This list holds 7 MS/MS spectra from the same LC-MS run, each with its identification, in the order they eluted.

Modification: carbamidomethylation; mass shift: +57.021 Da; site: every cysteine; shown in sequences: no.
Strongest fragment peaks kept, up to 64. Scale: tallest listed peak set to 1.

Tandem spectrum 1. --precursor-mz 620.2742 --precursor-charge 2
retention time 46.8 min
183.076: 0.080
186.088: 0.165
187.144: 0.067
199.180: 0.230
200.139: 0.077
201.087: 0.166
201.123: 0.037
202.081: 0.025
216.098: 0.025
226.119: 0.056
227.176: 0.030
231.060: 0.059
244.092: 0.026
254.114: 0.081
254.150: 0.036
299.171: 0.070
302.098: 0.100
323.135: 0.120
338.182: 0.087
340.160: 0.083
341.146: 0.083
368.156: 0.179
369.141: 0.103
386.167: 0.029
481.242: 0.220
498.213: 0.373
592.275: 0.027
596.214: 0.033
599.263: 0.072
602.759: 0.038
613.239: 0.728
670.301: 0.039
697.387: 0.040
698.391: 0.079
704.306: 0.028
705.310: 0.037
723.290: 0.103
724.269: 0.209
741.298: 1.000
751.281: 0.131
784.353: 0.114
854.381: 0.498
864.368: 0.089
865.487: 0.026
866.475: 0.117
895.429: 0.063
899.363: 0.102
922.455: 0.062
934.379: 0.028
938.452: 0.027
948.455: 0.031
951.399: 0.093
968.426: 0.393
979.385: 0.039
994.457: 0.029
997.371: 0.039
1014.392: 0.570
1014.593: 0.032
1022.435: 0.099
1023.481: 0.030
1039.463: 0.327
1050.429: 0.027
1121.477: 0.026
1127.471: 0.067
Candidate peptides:
1) Q(deam)AANLQDCYR (prob. 0.99)
Protein: DNA mismatch repair protein Msh2 (MSH2, P43246); Species: Homo sapiens; Measured neutral mass: 1238.534 Da
Annotated peaks:
ion	m/z
y2+	338.182
y3+	498.213
y4+	613.239
y5+	741.298
y6+	854.381
y7+	968.426
y8+	1039.463
b2+	201.087
b4+	386.167
y4-NH3+	596.214
y5-H2O+	723.290
y5-NH3+	724.269
y7-NH3+	951.399
y8-NH3+	1022.435
b2-H2O+	183.076
b3-H2O+	254.114
b4-H2O+	368.156
b4-NH3+	369.141
b5-H2O+	481.242
int(AN)	186.088
int(QD-CO)	216.098
int(QD)	244.092
int(ANL)	299.171

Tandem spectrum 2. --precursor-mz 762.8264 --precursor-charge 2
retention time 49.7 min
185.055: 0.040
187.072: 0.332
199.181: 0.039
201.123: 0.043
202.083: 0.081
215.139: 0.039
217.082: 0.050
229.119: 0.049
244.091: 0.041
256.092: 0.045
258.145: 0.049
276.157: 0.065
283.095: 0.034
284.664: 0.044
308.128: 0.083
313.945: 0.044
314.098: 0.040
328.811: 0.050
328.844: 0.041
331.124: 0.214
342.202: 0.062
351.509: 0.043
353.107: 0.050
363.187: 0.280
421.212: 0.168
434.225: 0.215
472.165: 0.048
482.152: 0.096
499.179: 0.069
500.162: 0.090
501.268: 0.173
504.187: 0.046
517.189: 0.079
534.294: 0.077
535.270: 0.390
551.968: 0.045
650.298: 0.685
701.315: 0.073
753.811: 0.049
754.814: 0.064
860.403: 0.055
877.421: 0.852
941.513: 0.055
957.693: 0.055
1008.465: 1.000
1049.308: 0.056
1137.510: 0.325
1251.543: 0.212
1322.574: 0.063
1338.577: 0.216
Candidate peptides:
1) GESNQ(deam)MNLDTASEK (prob. 0.95)
Protein: E3 ubiquitin-protein ligase RING2 (RNF2, Q99496); Species: Homo sapiens; Measured neutral mass: 1523.638 Da
Annotated peaks:
ion	m/z
y2+	276.157
y3+	363.187
y4+	434.225
y5+	535.270
y6+	650.298
y8+	877.421
y9+	1008.465
y10+	1137.510
y11+	1251.543
y12+	1338.577
b2+	187.072
b5+	517.189
y2-H2O+	258.145
y8-NH3+	860.403
b3-H2O+	256.092
b5-H2O+	499.179
b5-NH3+	500.162
parent-H2O++	753.811
int(LD-CO)	201.123
int(SN)	202.083
int(ES)	217.082
int(LD)	229.119
int(NQ(deam))	244.091
int(ESN)	331.124

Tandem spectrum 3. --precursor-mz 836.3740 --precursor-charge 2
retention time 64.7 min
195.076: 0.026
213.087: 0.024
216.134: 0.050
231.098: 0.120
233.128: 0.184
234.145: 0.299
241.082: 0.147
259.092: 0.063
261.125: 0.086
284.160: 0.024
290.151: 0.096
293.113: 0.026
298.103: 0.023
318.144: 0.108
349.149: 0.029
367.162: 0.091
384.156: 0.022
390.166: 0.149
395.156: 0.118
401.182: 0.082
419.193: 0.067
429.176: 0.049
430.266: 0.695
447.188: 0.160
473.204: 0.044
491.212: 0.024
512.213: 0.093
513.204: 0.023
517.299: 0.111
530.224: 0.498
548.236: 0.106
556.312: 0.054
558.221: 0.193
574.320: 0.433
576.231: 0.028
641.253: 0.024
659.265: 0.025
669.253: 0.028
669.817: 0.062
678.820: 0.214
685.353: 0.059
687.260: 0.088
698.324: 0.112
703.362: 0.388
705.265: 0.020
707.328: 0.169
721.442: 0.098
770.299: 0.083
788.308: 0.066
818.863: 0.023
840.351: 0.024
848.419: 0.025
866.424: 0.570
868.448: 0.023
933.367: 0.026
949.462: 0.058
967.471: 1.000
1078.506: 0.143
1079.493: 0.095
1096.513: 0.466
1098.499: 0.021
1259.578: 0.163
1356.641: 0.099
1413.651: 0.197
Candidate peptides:
1) EQ(deam)GPYETYEGSPVSK (prob. 0.99)
Protein: Ribonucleoside-diphosphate reductase large subunit (RRM1, P23921); Species: Homo sapiens; Measured neutral mass: 1670.733 Da
Annotated peaks:
ion	m/z
y2+	234.145
y4+	430.266
y5+	517.299
y6+	574.320
y7+	703.362
y8+	866.424
y9+	967.471
y10+	1096.513
y11+	1259.578
y12+	1356.641
y12++	678.820
y13+	1413.651
y13++	707.328
b2+	259.092
b5+	576.231
y2-H2O+	216.134
y6-H2O+	556.312
y7-H2O+	685.353
y8-H2O+	848.419
y9-H2O+	949.462
y10-H2O+	1078.506
y10-NH3+	1079.493
y12-H2O++	669.817
y13-H2O++	698.324
b2-H2O+	241.082
b3-H2O+	298.103
b4-H2O+	395.156
b5-H2O+	558.221
b6-H2O+	687.260
b7-H2O+	788.308
a2+	231.098
a5+	548.236
int(PY-CO)	233.128
int(PY)	261.125
int(SPV)	284.160
int(YE)	293.113
int(GPY)	318.144
int(PYE)	390.166
int(Q(deam)GPY)	447.188
int(PYET)	491.212

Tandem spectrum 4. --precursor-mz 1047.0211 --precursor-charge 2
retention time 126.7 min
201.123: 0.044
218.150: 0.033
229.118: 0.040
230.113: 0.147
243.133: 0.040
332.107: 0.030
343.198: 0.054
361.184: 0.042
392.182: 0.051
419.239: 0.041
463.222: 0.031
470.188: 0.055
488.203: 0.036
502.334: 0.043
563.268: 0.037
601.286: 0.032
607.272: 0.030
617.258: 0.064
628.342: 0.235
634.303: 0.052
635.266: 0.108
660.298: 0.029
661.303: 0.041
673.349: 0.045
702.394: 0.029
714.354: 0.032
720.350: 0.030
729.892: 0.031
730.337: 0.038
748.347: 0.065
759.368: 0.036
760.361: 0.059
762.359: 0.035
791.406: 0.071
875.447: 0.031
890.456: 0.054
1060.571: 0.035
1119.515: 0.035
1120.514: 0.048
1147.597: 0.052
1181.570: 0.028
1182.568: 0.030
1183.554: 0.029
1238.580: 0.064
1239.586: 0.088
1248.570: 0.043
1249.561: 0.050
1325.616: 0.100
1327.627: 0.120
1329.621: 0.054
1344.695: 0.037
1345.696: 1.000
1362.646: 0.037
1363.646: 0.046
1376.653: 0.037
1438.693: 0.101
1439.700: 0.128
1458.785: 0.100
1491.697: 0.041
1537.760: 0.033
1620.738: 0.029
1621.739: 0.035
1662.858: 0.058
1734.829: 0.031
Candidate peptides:
1) ESDVGFIPTSGLSGEN(deam)LITR (prob. 0.90)
Protein: HBS1-like protein (HBS1L, Q9Y450); Species: Homo sapiens; Measured neutral mass: 2092.028 Da
Annotated peaks:
ion	m/z
y4+	502.334
y8+	890.456
y10+	1060.571
y11+	1147.597
y13+	1345.696
y13++	673.349
y14+	1458.785
y14++	729.892
y16+	1662.858
b3+	332.107
b5+	488.203
b6+	635.266
b7+	748.347
b5-H2O+	470.188
b6-H2O+	617.258
b7-H2O+	730.337
b14-H2O+	1329.621
a6+	607.272
a7+	720.350
int(LS)	201.123
int(N(deam)L)	229.118

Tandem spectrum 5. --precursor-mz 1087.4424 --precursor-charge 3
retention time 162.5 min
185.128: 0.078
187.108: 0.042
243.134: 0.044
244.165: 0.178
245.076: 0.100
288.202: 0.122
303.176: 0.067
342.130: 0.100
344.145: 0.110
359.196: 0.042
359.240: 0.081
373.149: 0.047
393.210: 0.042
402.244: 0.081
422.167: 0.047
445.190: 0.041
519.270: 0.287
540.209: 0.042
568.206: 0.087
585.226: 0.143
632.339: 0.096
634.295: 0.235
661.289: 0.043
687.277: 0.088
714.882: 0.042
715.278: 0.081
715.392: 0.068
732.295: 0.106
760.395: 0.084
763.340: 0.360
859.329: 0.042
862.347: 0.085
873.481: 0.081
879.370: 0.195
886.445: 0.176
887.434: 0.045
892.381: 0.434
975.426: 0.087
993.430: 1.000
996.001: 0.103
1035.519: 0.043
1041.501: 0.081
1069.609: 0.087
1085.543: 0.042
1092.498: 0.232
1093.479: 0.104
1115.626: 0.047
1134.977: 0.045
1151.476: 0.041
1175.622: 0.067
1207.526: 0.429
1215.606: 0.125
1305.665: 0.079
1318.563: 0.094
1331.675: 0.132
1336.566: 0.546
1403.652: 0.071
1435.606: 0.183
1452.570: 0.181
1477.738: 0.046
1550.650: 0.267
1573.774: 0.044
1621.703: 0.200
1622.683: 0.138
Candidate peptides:
1) SGYNYFFSGGADDAWADVEDVTEEDCALR isolated at M+1 (prob. 0.90)
Protein: Phosphatidylinositol-3,5-bisphosphate 3-phosphatase MTMR14 (MTMR14, Q8NCE2); Species: Homo sapiens; Measured neutral mass: 3259.305 Da (M+1 peak)
Annotated peaks:
ion	m/z
y2+	288.202
y3+	359.240
y4+	519.270
y5+	634.295
y6+	763.340
y7+	892.381
y8+	993.430
y9+	1092.498
y10+	1207.526
y11+	1336.566
y13+	1550.650
y14+	1621.703
b4+	422.167
b5+	585.226
b6+	732.295
b7+	879.370
b11+	1151.476
b14+	1452.570
y8-H2O+	975.426
y11-H2O+	1318.563
b5-NH3+	568.206
b6-NH3+	715.278
b7-NH3+	862.347
int(AL)	185.128
int(ED)	245.076
int(DVE)	344.145
int(DAW)	373.149
int(EDVT)	445.190

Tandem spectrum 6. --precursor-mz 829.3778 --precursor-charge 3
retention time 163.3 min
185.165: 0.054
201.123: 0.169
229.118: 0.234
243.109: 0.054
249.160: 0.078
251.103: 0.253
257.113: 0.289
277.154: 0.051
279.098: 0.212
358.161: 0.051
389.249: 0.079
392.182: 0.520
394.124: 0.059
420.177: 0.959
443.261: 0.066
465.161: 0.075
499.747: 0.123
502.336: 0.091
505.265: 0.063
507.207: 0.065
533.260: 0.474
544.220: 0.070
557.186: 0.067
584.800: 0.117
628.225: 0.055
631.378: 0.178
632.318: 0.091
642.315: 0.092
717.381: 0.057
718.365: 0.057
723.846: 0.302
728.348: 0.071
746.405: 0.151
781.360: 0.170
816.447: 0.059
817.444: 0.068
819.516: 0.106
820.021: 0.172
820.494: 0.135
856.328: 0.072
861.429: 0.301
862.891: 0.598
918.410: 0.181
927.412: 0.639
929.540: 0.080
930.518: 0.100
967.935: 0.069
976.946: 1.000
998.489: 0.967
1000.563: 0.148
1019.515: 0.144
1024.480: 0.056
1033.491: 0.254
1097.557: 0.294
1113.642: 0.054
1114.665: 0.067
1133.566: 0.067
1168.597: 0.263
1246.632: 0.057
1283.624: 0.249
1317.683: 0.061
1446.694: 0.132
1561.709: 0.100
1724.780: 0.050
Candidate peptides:
1) (carb)-VDYIVEYDYDAVHDDELTIR (prob. 0.99)
Protein: CD2-associated protein (CD2AP, Q9Y5K6); Species: Homo sapiens; Measured neutral mass: 2485.112 Da
Annotated peaks:
ion	m/z
y3+	389.249
y4+	502.336
y5+	631.378
y6+	746.405
y7+	861.429
y8+	998.489
y8++	499.747
y9+	1097.557
y10+	1168.597
y10++	584.800
y11+	1283.624
y11++	642.315
y12+	1446.694
y12++	723.846
y13+	1561.709
y13++	781.360
y14+	1724.780
y14++	862.891
y15++	927.412
y16++	976.946
y17++	1033.491
y15-H2O++	918.410
y16-H2O++	967.935
y17-H2O++	1024.480
int(VE-CO)	201.123
int(VE)	229.118
int(YI-CO)	249.160
int(DY-CO)	251.103
int(YI)	277.154
int(DY)	279.098
int(DEL)	358.161
int(DYI)	392.182
int(DYD)	394.124
int(DYDA)	465.161
int(YIVE)	505.265
int(VEYD)	507.207
int(YDYD)	557.186

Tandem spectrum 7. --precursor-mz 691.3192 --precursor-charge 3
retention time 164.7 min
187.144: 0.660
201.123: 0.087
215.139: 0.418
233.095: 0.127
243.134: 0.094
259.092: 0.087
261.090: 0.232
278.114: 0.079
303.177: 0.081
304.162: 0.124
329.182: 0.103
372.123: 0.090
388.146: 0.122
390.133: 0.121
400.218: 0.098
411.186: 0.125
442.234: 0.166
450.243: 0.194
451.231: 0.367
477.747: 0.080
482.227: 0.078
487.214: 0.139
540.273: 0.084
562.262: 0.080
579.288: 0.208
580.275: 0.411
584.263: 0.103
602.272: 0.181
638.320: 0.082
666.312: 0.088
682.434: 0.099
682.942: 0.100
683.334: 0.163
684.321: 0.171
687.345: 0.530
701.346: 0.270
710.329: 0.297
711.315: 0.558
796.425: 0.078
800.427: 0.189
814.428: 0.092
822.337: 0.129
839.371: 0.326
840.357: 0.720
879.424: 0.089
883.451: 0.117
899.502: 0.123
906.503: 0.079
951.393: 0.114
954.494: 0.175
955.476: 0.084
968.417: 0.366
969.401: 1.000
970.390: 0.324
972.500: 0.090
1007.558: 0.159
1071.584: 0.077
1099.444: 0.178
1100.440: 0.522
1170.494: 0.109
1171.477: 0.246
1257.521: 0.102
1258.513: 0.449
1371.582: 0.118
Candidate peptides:
1) TLNASDVLSAMEEMEFQ(deam)R (prob. 0.99)
Protein: DNA polymerase epsilon subunit 3 (POLE3, Q9NRF9); Species: Homo sapiens; Measured neutral mass: 2070.936 Da
Annotated peaks:
ion	m/z
y2+	304.162
y3+	451.231
y4+	580.275
y5+	711.315
y6+	840.357
y7+	969.401
y8+	1100.440
y9+	1171.477
y10+	1258.513
y11+	1371.582
b2+	215.139
b3+	329.182
b4+	400.218
b6+	602.272
b7+	701.346
b8+	814.428
b10+	972.500
y4-H2O+	562.262
y7-H2O+	951.393
b6-H2O+	584.263
b7-H2O+	683.334
b7-NH3+	684.321
b8-H2O+	796.425
b9-H2O+	883.451
b10-H2O+	954.494
b10-NH3+	955.476
a2+	187.144
int(LS)	201.123
int(ME-CO)	233.095
int(EE)	259.092
int(ME)	261.090
int(MEE-H2O)	372.123
int(NASD)	388.146
int(MEE)	390.133

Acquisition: Species sampled: Homo sapiens. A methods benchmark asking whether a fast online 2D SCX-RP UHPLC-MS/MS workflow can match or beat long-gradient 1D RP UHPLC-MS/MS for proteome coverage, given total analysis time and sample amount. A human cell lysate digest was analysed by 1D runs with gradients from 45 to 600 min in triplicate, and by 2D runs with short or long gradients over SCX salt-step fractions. Conditions of this sample: run type: fraction series; material: cell lysate tryptic digest; method: 2D SCX-RP UHPLC-MS/MS, long gradients; fraction: SCX 10 mM salt step. Enzymatic digestion was performed using trypsin. Acquired with HCD fragmentation.